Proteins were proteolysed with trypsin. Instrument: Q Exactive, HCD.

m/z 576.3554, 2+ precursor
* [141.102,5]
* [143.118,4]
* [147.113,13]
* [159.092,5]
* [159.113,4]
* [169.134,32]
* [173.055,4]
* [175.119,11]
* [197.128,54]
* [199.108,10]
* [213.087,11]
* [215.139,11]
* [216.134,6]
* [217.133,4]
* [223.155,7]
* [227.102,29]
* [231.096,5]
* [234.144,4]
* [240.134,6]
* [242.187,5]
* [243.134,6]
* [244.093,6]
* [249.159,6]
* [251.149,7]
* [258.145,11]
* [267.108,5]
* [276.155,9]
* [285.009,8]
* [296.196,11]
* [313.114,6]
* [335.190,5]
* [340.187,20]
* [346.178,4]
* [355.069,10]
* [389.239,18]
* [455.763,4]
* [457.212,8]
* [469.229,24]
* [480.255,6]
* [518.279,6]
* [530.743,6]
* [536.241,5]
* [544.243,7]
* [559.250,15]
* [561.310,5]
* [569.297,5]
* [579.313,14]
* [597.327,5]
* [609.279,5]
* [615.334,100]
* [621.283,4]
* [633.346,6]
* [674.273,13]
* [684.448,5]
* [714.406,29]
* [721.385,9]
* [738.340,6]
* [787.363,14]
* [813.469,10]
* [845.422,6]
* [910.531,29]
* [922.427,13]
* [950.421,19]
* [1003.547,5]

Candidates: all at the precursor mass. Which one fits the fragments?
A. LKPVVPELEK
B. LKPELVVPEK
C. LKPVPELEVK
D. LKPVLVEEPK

Choose A, LKPVVPELEK.

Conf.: 0.99
Identified fragments: y5 at 615.334, y8 at 910.531, y6 at 714.406, PELE internal at 469.229, PEL internal at 340.187, y3 at 389.239, y1 at 147.113, PVV internal at 296.196, y2-18 at 258.145, y7 at 813.469, y2 at 276.155, y4 at 518.279, b2 at 242.187, y5-18 at 597.327, y8(2+) at 455.763